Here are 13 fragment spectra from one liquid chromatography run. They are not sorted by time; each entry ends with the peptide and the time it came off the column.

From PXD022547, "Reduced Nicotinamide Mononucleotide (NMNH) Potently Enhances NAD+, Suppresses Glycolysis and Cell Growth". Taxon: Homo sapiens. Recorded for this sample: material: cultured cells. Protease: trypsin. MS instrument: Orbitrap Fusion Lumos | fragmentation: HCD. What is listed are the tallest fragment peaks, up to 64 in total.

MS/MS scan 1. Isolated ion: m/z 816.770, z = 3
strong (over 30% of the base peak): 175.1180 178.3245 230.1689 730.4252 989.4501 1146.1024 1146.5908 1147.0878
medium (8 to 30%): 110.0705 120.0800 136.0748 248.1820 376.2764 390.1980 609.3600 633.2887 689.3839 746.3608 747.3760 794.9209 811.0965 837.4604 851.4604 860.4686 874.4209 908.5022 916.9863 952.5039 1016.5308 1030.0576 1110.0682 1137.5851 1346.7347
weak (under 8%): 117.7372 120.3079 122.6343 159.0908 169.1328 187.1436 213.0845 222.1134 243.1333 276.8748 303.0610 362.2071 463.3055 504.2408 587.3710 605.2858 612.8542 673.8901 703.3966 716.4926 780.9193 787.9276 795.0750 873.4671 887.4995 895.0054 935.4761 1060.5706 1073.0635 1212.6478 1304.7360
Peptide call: (tmt)-C(cam)NELQDIEK(tmt)IMAQIER
P(correct): 0.99
Annotated peaks:
mz,ion
175.1180,y1
747.3760,y6
860.4686,y7
609.3600,y8^2
1346.7347,y9
673.8901,y9^2
730.4252,y10^2
787.9276,y11^2
908.5022,y13^2
1030.0576,y15^2
390.1980,b1
504.2408,b2
633.2887,b3
746.3608,b4
874.4209,b5
989.4501,b6
794.9209,b9^2
851.4604,b10^2
916.9863,b11^2
952.5039,b12^2
1016.5308,b13^2
1073.0635,b14^2
1137.5851,b15^2
362.2071,a1
605.2858,a3
811.0965,p-17^3
243.1333,internal EL
230.1689,whole tag
Retention time: 91.0 min

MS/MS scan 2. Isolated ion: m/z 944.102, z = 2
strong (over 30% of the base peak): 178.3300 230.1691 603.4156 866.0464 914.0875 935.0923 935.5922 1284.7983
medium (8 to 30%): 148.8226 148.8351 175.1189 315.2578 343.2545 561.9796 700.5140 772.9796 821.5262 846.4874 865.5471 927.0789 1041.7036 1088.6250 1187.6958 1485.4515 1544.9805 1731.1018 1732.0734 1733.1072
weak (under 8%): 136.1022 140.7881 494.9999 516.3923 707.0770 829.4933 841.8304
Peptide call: (tmt)-IK(tmt)VLEQDK(tmt)AR
P(correct): 0.99
Annotated peaks:
mz,ion
175.1189,y1
603.4156,y3
846.4874,y5
1088.6250,y7
1187.6958,y8
772.9796,y9^2
343.2545,b1
700.5140,b2
1041.7036,b5
1284.7983,b7
821.5262,b8^2
315.2578,a1
935.0923,p-18^2
935.5922,p-17^2
230.1691,whole tag
Retention time: 37.1 min

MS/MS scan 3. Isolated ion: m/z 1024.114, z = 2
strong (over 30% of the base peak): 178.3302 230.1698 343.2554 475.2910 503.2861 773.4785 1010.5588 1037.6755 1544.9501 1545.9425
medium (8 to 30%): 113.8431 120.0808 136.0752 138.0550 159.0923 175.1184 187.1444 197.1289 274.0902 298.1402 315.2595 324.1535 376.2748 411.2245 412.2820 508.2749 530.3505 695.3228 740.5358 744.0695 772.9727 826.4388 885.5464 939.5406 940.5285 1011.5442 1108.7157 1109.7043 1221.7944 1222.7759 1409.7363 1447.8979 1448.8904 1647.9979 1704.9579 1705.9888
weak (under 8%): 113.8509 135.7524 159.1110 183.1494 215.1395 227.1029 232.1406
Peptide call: (tmt)-LC(cam)PPELAPAELLLLLR
P(correct): 0.99
Annotated peaks:
mz,ion
175.1184,y1
740.5358,y6
1037.6755,y9
1108.7157,y10
1221.7944,y11
1447.8979,y13
1544.9501,y14
772.9727,y14^2
1704.9579,y15
343.2554,b1
503.2861,b2
826.4388,b5
1010.5588,b7
315.2595,a1
475.2910,a2
227.1029,internal PE
298.1402,internal PAE
411.2245,internal PELA
508.2749,internal PPELA
230.1698,whole tag
1448.8904,y13 M+1
1545.9425,y14 M+1
Retention time: 107.4 min

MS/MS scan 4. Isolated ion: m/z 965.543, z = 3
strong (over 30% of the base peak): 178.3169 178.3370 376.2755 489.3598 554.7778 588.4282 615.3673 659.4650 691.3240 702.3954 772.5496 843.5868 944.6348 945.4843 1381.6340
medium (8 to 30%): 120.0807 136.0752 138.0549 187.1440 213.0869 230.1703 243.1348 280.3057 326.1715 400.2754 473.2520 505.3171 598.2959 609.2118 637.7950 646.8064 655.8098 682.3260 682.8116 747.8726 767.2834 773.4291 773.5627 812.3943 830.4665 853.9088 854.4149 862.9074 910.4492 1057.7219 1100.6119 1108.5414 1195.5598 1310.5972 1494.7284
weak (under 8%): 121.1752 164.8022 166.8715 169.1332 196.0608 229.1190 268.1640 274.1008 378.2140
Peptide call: (tmt)-AVSGASAGDYSDAIETLLTAIAVIK(tmt)
P(correct): 0.99
Annotated peaks:
mz,ion
376.2755,y1
489.3598,y2
588.4282,y3
659.4650,y4
772.5496,y5
843.5868,y6
944.6348,y7
1057.7219,y8
400.2754,b2
615.3673,b5
702.3954,b6
773.4291,b7
945.4843,b9
1108.5414,b10
1310.5972,b12
1381.6340,b13
1494.7284,b14
243.1348,internal IE
274.1008,internal SDA
136.0752,Imm-Y
230.1703,whole tag
Retention time: 110.5 min

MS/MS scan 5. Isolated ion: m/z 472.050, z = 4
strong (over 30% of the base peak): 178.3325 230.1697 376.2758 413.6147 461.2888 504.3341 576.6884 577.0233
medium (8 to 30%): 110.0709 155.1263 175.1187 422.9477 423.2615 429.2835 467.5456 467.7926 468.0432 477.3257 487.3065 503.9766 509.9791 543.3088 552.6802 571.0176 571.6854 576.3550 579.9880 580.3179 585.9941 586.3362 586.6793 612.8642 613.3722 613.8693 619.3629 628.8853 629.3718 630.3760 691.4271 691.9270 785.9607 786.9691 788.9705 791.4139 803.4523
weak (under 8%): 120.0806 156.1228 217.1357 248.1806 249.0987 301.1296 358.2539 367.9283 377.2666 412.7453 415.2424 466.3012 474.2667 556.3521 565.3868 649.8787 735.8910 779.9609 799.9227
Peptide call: (tmt)-K(tmt)K(tmt)QGHDQK(tmt)
P(correct): 0.98
Annotated peaks:
mz,ion
376.2758,y1
504.3341,y2
619.3629,y3
649.8787,y7^2
358.2539,b3^3
565.3868,b4^2
377.2666,b4^3
422.9477,b5^3
691.4271,b6^2
461.2888,b6^3
503.9766,b7^3
487.3065,y2-17
467.5456,p-18^4
467.7926,p-17^4
110.0709,Imm-H
230.1697,whole tag
468.0432,p-17^4 M+1
691.9270,b6^2 M+1
Retention time: 18.3 min

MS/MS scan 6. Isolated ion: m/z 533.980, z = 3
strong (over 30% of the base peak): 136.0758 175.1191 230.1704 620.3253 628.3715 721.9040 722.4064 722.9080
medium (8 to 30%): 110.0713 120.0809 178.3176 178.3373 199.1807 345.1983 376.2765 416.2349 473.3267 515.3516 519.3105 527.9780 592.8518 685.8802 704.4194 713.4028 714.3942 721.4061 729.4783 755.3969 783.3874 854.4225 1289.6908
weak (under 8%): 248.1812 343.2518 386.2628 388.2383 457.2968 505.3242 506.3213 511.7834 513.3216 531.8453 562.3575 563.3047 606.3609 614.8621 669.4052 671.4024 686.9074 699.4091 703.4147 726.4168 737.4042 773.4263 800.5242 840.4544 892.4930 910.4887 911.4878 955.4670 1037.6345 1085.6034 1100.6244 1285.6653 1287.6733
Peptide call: (tmt)-DAFGYATLK(tmt)R
P(correct): 0.99
Annotated peaks:
mz,ion
175.1191,y1
1037.6345,y7
519.3105,y7^2
592.8518,y8^2
628.3715,y9^2
345.1983,b1
416.2349,b2
563.3047,b3
620.3253,b4
783.3874,b5
854.4225,b6
955.4670,b7
713.4028,b9^2
515.3516,y2-17
729.4783,y4-17
800.5242,y5-17
388.2383,a2
755.3969,a5
527.9780,p-18^3
120.0809,Imm-F
136.0758,Imm-Y
230.1704,whole tag
Retention time: 46.6 min

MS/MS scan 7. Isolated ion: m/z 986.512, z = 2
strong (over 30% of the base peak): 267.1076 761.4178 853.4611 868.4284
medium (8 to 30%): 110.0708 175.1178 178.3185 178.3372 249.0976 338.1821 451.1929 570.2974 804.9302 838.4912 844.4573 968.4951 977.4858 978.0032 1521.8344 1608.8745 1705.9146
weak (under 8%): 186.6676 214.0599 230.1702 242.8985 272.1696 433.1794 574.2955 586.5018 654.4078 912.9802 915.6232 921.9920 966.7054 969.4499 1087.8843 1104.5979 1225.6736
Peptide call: (ac)-SHPSPQAK(tmt)PSNPSNPR
P(correct): 0.99
Annotated peaks:
mz,ion
175.1178,y1
272.1696,y2
570.2974,y5
868.4284,y8
1225.6736,y9
1521.8344,y12
761.4178,y12^2
1608.8745,y13
804.9302,y13^2
1705.9146,y14
853.4611,y14^2
921.9920,y15^2
267.1076,b2
451.1929,b4
1104.5979,b8
844.4573,y14-18^2
912.9802,y15-18^2
249.0976,b2-18
433.1794,b4-18
978.0032,p-17^2
654.4078,internal PQAK(tmt)
838.4912,internal PSPQAK(tmt)
110.0708,Imm-H
230.1702,whole tag
Retention time: 21.6 min

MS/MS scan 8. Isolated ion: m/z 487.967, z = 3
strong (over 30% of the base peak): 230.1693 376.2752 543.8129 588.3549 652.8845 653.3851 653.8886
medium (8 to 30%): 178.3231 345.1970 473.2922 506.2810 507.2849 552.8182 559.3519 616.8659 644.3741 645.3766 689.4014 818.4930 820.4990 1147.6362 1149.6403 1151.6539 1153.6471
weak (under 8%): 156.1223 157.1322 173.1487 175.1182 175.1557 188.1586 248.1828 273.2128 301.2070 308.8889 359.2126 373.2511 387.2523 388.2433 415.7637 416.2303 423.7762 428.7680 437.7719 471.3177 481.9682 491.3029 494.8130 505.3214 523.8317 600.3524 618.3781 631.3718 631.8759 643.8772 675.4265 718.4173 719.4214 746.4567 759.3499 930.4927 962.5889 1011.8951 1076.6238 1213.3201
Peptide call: (tmt)-DAK(tmt)TPDK(tmt)
P(correct): 0.99
Annotated peaks:
mz,ion
376.2752,y1
491.3029,y2
588.3549,y3
689.4014,y4
523.8317,y5^2
559.3519,y6^2
345.1970,b1
416.2303,b2
387.2523,b3^2
437.7719,b4^2
543.8129,b6^2
473.2922,y2-18
428.7680,b4-18^2
388.2433,a2
481.9682,p-18^3
230.1693,whole tag
Retention time: 25.6 min

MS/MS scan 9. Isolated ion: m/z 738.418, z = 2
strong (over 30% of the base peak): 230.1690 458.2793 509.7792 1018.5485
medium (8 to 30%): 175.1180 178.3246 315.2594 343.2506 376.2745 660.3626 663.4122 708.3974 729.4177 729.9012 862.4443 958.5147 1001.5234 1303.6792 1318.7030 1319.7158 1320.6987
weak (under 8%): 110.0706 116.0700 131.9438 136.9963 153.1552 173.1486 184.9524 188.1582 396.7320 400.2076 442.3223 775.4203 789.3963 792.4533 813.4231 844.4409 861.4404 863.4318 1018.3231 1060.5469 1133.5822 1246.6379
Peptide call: (tmt)-LDPEEMK(tmt)R
P(correct): 0.95
Annotated peaks:
mz,ion
175.1180,y1
663.4122,y3
792.4533,y4
396.7320,y4^2
1018.5485,y6
509.7792,y6^2
1133.5822,y7
343.2506,b1
458.2793,b2
813.4231,b5
775.4203,y4-17
1001.5234,y6-17
315.2594,a1
729.4177,p-18^2
729.9012,p-17^2
844.4409,internal PEEMK(tmt)
230.1690,whole tag
Retention time: 38.7 min

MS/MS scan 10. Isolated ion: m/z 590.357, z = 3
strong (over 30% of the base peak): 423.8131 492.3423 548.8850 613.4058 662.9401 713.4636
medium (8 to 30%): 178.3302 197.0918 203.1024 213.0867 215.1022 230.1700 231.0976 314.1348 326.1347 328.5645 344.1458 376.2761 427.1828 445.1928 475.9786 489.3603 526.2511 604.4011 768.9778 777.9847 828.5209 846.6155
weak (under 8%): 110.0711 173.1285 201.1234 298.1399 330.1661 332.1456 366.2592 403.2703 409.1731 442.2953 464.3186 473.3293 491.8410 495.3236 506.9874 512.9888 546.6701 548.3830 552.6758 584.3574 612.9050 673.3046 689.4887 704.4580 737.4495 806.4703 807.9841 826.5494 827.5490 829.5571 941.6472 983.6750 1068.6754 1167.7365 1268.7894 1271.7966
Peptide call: (ac)-ATETVELHK(tmt)LK(tmt)
P(correct): 0.99
Annotated peaks:
mz,ion
376.2761,y1
489.3603,y2
846.6155,y3
423.8131,y3^2
983.6750,y4
492.3423,y4^2
548.8850,y5^2
613.4058,y6^2
662.9401,y7^2
713.4636,y8^2
475.9786,y8^3
777.9847,y9^2
552.6758,y10^3
215.1022,b2
344.1458,b3
445.1928,b4
673.3046,b6
604.4011,y6-18^2
704.4580,y8-18^2
768.9778,y9-18^2
197.0918,b2-18
326.1347,b3-18
427.1828,b4-18
526.2511,b5-18
584.3574,p-18^3
173.1285,internal TV-28
201.1234,internal TV
203.1024,internal TE-28
213.0867,internal TE-18
231.0976,internal TE
314.1348,internal TET-18
330.1661,internal ETV
332.1456,internal TET
495.3236,internal HK(tmt)
737.4495,internal ELHK(tmt)
110.0711,Imm-H
230.1700,whole tag
Retention time: 45.9 min

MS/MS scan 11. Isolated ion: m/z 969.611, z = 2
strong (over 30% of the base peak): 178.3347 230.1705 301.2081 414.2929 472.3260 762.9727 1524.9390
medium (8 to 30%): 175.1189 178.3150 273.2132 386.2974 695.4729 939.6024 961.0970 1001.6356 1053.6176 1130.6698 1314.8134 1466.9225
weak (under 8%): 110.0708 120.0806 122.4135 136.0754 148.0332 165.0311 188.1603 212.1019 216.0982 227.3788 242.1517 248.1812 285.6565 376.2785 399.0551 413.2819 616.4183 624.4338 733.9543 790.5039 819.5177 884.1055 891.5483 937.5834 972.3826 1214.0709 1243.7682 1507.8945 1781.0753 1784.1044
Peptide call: (tmt)-AIPLALEGK(tmt)DLLAR
P(correct): 0.99
Annotated peaks:
mz,ion
175.1189,y1
472.3260,y4
1001.6356,y7
1130.6698,y8
1243.7682,y9
1314.8134,y10
1524.9390,y12
762.9727,y12^2
819.5177,y13^2
301.2081,b1
414.2929,b2
624.4338,b4
695.4729,b5
937.5834,b7
1466.9225,b10
733.9543,b10^2
790.5039,b11^2
1507.8945,y12-17
273.2132,a1
386.2974,a2
961.0970,p-17^2
230.1705,whole tag
Retention time: 74.5 min

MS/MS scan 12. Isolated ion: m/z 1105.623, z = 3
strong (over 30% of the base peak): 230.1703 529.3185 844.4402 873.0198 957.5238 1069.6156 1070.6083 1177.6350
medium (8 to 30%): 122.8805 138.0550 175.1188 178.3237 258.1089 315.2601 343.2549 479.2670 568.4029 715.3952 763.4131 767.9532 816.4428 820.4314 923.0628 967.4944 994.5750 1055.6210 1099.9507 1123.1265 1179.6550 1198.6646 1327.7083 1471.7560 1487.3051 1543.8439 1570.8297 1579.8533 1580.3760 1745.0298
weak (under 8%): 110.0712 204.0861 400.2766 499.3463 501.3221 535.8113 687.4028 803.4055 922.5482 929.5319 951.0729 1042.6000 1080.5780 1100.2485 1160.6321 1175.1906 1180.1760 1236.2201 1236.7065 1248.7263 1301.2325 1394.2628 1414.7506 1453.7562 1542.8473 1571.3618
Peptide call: (tmt)-IGEWELIQESGVPLK(tmt)PLFGPGYTGIR
P(correct): 0.99
Annotated peaks:
mz,ion
175.1188,y1
763.4131,y7
820.4314,y8
967.4944,y9
1080.5780,y10
1177.6350,y11
767.9532,y12^2
1745.0298,y14
873.0198,y14^2
922.5482,y15^2
951.0729,y16^2
994.5750,y17^2
1123.1265,y19^2
1179.6550,y20^2
1236.2201,y21^2
343.2549,b1
400.2766,b2
529.3185,b3
715.3952,b4
844.4402,b5
957.5238,b6
1070.6083,b7
1198.6646,b8
1327.7083,b9
1414.7506,b10
1471.7560,b11
1570.8297,b12
1069.6156,b15^2
803.4055,y8-17
1453.7562,b11-18
315.2601,a1
501.3221,a3
687.4028,a4
816.4428,a5
929.5319,a6
1099.9507,p-17^3
258.1089,internal QE
568.4029,internal PLK(tmt)
230.1703,whole tag
Retention time: 103.0 min

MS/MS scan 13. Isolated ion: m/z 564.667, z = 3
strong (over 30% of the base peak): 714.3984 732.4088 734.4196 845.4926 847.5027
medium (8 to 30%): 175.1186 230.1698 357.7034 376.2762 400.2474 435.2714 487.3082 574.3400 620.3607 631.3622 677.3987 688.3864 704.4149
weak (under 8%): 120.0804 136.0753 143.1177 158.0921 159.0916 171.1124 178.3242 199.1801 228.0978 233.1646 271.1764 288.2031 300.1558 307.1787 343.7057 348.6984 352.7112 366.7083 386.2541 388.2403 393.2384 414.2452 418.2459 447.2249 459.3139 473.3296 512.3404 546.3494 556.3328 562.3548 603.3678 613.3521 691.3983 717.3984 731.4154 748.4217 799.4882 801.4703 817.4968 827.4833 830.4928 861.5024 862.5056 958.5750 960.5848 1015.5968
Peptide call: (tmt)-GTVSGTLIGLEFIR
P(correct): 0.99
Annotated peaks:
mz,ion
175.1186,y1
288.2031,y2
435.2714,y3
677.3987,y5
734.4196,y6
847.5027,y7
960.5848,y8
388.2403,b2
487.3082,b3
574.3400,b4
631.3622,b5
732.4088,b6
845.4926,b7
958.5750,b8
1015.5968,b9
158.0921,y1-17
271.1764,y2-17
418.2459,y3-17
717.3984,y6-17
556.3328,b4-18
613.3521,b5-18
714.3984,b6-18
827.4833,b7-18
459.3139,a3
603.3678,a5
704.4149,a6
817.4968,a7
143.1177,internal IG-28
171.1124,internal IG
300.1558,internal GLE
447.2249,internal GLEF
120.0804,Imm-F
230.1698,whole tag
Retention time: 84.3 min